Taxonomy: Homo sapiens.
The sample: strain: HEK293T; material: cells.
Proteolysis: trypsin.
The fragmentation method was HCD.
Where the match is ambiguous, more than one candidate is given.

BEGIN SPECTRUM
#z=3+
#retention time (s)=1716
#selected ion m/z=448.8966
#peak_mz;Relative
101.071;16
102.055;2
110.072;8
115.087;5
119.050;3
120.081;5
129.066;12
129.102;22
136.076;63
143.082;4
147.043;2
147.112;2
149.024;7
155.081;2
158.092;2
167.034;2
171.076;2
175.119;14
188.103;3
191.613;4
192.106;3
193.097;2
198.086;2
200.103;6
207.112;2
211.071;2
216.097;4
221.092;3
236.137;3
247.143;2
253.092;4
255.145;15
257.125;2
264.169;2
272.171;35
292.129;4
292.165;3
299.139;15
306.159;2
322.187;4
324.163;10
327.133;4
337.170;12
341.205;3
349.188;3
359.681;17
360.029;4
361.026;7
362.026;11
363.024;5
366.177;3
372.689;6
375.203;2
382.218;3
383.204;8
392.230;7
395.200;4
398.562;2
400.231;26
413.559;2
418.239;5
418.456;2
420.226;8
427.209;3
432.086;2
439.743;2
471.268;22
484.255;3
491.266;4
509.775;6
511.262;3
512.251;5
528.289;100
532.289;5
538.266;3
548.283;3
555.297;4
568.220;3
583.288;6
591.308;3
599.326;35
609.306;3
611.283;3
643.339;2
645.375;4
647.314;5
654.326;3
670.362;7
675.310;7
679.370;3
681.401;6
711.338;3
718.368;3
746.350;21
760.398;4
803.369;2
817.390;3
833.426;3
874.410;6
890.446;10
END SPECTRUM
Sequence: YYKGYAAGAQPR
Confidence in the match: very high
PTMs: none; Molecular formula: C62H89N17O17; Theoretical neutral mass: 1343.6622 Da; Intensity explained: 65%; Protein match: E3 ubiquitin-protein ligase RBBP6 (RBBP6, Q7Z6E9); Location: 841-852; Species: Homo sapiens
Peak identities: 175.119 is y1; 272.171 is y2; 400.231 is y3; 471.268 is y4; 236.137 is y4^2; 528.289 is y5; 599.326 is y6; 670.362 is y7; 833.426 is y8; 890.446 is y9; 509.775 is y10^2; 591.308 is y11^2; 327.133 is b2; 512.251 is b4; 675.310 is b5; 746.350 is b6; 817.390 is b7; 874.410 is b8; 158.092 is y1-NH3; 255.145 is y2-NH3; 382.218 is y3-H2O; 383.204 is y3-NH3; 192.106 is y3-NH3^2; 511.262 is y5-NH3; 299.139 is a2; 484.255 is a4; 115.087 is internal AA-CO; 129.066 is internal AG; 143.082 is internal AA; 193.097 is internal GY-CO; 200.103 is internal AQ; 221.092 is internal GY; 257.125 is internal GAQ; 264.169 is internal YK-CO; 292.129 is internal GYA; 292.165 is internal YK; 349.188 is internal YKG; 420.226 is internal KGYA; 101.071 is immonium Q; 136.076 is immonium Y